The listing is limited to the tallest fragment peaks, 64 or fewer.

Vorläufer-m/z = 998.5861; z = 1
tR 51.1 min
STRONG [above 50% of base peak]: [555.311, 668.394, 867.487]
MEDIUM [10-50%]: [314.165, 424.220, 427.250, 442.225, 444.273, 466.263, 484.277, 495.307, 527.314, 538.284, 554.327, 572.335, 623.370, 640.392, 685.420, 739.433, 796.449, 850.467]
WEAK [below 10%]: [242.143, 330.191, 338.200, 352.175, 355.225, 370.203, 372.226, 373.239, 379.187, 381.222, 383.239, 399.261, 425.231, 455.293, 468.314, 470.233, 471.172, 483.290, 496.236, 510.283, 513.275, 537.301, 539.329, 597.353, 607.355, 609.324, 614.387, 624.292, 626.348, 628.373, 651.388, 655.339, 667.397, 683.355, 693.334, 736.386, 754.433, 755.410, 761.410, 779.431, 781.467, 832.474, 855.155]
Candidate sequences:
- AELLGALQAL | 90%
- AELLQIQAL | 10%
Different peptides fit this precursor.
Modified residues: none | Formula: C45H79N11O14 | Matched intensity: 62% | Cleavages seen: 7 of 9 | Protein match: Thymus-specific serine protease (PRSS16, Q9NQE7) | Position in protein: 282-291 | Protein's organism: Homo sapiens | Stretches of unproven order: A1-L3
Assignments (first sequence): 444.273 (y4), 572.335 (y6), 685.420 (y7), 314.165 (b3), 427.250 (b4), 484.277 (b5), 555.311 (b6), 668.394 (b7), 796.449 (b8), 867.487 (b9), 781.467 (y8-17), 466.263 (b5-18), 537.301 (b6-18), 779.431 (b8-17), 850.467 (b9-17), 399.261 (a4), 527.314 (a6), 640.392 (a7), 355.225 (LLGA internal), 370.203 (GALQ internal)

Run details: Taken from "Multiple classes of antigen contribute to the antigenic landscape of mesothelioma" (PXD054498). Origin (species): Homo sapiens. Conditions of this sample: material: pleural effusion cells; clinical group: epithelioid malignant pleural mesothelioma; extract: HLA class I peptides (W6/32 immunoprecipitation). A protease was not used on the sample before the peptides were measured. Acquisition instrument: Bruker Daltonics timsTOF series.